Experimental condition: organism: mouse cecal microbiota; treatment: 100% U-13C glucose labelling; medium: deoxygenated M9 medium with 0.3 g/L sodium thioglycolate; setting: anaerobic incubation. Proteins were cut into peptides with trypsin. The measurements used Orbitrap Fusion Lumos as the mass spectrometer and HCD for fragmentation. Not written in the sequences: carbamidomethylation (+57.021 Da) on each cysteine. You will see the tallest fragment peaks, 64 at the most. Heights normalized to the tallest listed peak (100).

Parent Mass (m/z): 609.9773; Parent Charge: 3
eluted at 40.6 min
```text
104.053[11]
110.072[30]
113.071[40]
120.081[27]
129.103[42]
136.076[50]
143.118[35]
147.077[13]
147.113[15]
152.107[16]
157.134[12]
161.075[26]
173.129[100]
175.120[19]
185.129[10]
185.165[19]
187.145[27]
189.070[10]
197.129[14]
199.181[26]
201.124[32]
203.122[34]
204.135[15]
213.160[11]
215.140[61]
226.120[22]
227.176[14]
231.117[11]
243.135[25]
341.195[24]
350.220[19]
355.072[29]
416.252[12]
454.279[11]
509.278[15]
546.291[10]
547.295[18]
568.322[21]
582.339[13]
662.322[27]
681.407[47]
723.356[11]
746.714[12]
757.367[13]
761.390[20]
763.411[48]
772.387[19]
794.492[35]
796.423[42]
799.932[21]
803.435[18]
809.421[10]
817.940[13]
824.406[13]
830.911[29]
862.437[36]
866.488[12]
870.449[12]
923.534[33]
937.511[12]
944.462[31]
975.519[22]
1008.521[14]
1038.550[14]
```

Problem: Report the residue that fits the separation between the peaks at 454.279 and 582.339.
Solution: Measured gap 128.060 versus residue mass 128.059: a match to glutamine (Q).

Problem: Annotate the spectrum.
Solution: 104.053 is immonium M | 110.072 is immonium H | 129.103 is y1-18 | 136.076 is immonium Y | 147.113 is y1 | 161.075 is a2 | 189.070 is b2 | 204.135 is y2 | 341.195 is y3 | 454.279 is y4 | 509.278 is y14^3+ | 582.339 is y5 | 681.407 is y6 | 763.411 is y14^2+ | 866.488 is y8

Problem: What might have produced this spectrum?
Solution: {"GMNPQYSLANAVQLHGK": 0.99}
Likely also present: EIITVDMPTAK/2 at m/z 609.33, with 243.135 is b2 | 416.252 is y4 | 547.295 is y5 | 662.322 is y6 | 761.390 is y7 | 862.437 is y8 | 975.519 is y9